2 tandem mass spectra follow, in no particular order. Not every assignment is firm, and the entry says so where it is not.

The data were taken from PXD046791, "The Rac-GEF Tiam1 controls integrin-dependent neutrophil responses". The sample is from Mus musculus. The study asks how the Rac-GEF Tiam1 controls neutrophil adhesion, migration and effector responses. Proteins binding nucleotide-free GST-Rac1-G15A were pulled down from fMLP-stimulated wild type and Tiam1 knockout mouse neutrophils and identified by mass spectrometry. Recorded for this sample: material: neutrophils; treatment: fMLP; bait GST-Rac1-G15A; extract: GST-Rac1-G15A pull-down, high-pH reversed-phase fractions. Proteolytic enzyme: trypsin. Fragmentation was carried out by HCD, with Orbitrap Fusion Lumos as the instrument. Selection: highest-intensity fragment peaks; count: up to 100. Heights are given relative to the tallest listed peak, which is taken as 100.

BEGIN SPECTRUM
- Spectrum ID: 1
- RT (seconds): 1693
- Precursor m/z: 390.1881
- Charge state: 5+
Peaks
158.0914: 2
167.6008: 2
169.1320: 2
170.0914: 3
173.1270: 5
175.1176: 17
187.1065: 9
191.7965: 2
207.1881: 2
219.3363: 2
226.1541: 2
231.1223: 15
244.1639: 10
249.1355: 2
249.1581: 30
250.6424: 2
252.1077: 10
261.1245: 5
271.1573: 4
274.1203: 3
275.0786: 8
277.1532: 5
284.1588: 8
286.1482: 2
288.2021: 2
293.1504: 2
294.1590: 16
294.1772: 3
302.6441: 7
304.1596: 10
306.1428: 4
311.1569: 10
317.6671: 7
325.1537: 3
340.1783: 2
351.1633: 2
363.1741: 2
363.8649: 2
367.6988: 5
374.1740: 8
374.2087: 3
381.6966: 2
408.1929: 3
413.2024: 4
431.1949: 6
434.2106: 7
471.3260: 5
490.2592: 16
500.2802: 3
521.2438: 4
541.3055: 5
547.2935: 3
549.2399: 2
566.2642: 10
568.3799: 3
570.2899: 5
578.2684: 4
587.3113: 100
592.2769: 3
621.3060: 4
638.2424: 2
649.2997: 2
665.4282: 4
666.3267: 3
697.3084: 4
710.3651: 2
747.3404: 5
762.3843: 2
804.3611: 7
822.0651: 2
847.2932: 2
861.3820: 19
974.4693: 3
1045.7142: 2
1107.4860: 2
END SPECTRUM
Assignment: YIADKHNMLGGC(cam)PK(cm)ER
Assignment confidence: 75%
Competing matches: none found
Observed mass: 1945.904 Da
Peak assignments:
y1-NH3 158.0914
y1 175.1176
a2 249.1581
int. HN 252.1077
int. GGC(cam) 275.0786
b2 277.1532
int. PK(cm) 284.1588
y2-H2O 286.1482
y4 2+ 294.1590
y2 304.1596
b8 3+ 325.1537
y5 2+ 374.1740
int. PK(cm)E 413.2024
y7 2+ 431.1949
y3 490.2592
y4-NH3 570.2899
y4 587.3113
b11-NH3 2+ 592.2769
y5 747.3404
y6 804.3611
y7 861.3820
y8 974.4693

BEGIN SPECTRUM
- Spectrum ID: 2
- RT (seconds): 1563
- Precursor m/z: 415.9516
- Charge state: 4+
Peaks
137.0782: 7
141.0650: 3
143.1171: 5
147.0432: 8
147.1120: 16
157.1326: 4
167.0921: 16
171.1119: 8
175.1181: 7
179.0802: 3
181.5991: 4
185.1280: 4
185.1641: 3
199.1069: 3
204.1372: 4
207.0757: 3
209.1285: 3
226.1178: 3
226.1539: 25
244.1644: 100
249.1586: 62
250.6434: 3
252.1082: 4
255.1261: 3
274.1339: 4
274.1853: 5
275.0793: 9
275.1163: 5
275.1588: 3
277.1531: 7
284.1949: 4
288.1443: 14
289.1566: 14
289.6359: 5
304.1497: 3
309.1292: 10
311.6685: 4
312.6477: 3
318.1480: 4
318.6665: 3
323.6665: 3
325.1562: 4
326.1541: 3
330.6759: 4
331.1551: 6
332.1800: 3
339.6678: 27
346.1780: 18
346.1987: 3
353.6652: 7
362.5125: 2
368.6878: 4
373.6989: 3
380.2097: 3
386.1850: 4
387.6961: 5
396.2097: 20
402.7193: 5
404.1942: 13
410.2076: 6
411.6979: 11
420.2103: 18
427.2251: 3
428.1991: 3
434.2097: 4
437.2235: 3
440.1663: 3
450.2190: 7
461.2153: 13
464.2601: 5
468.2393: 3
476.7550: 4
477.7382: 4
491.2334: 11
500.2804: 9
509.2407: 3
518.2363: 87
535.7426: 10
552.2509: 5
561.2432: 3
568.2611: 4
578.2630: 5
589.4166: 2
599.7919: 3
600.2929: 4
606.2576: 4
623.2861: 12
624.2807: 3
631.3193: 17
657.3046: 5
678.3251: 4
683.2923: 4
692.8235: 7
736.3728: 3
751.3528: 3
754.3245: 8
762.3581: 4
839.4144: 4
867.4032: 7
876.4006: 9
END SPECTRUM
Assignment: YIADKH(cam)NMLGGC(cam)PK
Assignment confidence: 80%
Competing matches: YIADK(cam)HNMLGGC(cam)PK, probability 10%
Species: Schistosoma japonicum
Observed mass: 1659.777 Da
Peak assignments (top candidate):
int. LG-CO 143.1171
y1 147.1120
int. IA-CO 157.1326
int. LG 171.1119
int. IA 185.1280
y2-H2O 226.1539
y2 244.1644
a2 249.1586
int. GGC(cam) 275.0793
b2 277.1531
int. H(cam)N 309.1292
y3-H2O 386.1850
y3 404.1942
precursor-NH3 4+ 411.6979
int. KH(cam)N 437.2235
int. H(cam)NM 440.1663
b7 2+ 450.2190
y4 461.2153
int. ADKH(cam) 509.2407
y5 518.2363
y9 2+ 535.7426
int. DKH(cam)N 552.2509
int. KH(cam)NM 568.2611
y10 2+ 599.7919
y10 2+ isotope 600.2929
y6 631.3193
y11 2+ 657.3046
y12 2+ 692.8235
y7 762.3581
y8 876.4006